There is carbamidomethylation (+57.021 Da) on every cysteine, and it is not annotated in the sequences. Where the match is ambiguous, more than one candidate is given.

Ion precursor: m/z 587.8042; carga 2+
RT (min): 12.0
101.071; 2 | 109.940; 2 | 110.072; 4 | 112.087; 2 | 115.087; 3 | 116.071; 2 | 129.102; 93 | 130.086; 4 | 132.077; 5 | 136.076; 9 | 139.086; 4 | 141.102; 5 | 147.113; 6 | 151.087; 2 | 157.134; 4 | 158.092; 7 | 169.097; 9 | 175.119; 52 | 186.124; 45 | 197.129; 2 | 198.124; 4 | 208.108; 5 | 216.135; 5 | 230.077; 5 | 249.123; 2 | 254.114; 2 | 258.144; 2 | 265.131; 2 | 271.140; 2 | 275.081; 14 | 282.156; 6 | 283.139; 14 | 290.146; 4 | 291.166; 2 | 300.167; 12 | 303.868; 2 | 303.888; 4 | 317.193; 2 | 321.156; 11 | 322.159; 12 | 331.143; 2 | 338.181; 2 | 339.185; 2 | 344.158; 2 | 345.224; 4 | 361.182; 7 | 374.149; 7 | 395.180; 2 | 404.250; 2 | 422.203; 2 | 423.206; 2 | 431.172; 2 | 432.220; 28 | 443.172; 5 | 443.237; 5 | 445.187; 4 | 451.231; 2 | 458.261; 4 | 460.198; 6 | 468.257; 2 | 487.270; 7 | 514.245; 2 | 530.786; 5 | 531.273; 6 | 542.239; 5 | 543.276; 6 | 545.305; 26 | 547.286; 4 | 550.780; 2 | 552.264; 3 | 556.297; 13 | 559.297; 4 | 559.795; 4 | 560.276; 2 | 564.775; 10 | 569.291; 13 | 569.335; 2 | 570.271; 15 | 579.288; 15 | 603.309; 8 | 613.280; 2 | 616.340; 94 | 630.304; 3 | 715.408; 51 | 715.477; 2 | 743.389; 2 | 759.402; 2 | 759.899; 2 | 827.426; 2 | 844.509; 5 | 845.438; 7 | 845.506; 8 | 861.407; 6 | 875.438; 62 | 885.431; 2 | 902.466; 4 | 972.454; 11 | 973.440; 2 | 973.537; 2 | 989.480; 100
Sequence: GKNCVAIAADR
Match probability: 0.99
Mods: only the fixed ones; Elemental formula: C47H83N17O16S; Theoretical neutral mass: 1173.5924 Da; Mass error: +1.2 ppm; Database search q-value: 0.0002; Protein: Proteasome subunit beta type-3 (PSMB3, P49720); Position in protein: 16-26; Order taken from the database: none
Ion assignments:
m/z 175.119: y1
m/z 290.146: y2
m/z 361.182: y3
m/z 432.220: y4
m/z 545.305: y5
m/z 616.340: y6
m/z 715.408: y7
m/z 875.438: y8
m/z 989.480: y9
m/z 559.297: y10^2
m/z 186.124: b2
m/z 300.167: b3
m/z 460.198: b4
m/z 630.304: b6
m/z 743.389: b7
m/z 443.237: b9^2
m/z 158.092: y1-NH3
m/z 344.158: y3-NH3
m/z 972.454: y9-NH3
m/z 550.780: y10-NH3^2
m/z 169.097: b2-NH3
m/z 282.156: b3-H2O
m/z 283.139: b3-NH3
m/z 443.172: b4-NH3
m/z 542.239: b5-NH3
m/z 613.280: b6-NH3
m/z 579.288: precursor-NH3^2
m/z 275.081: internal-NC
m/z 331.143: internal-CVA
m/z 374.149: internal-NCV
m/z 445.187: internal-NCVA
m/z 112.087: imm. R-NH3
m/z 559.795: y10^2 iso1

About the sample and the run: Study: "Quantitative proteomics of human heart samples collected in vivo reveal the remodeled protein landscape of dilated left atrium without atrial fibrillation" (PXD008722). The origin of the sample is Homo sapiens. Sample details: material: right atrium biopsy; clinical group: mitral valve regurgitation; fraction: 6. The protein sample was treated with trypsin for digestion. Instrument and fragmentation method: Q Exactive, HCD.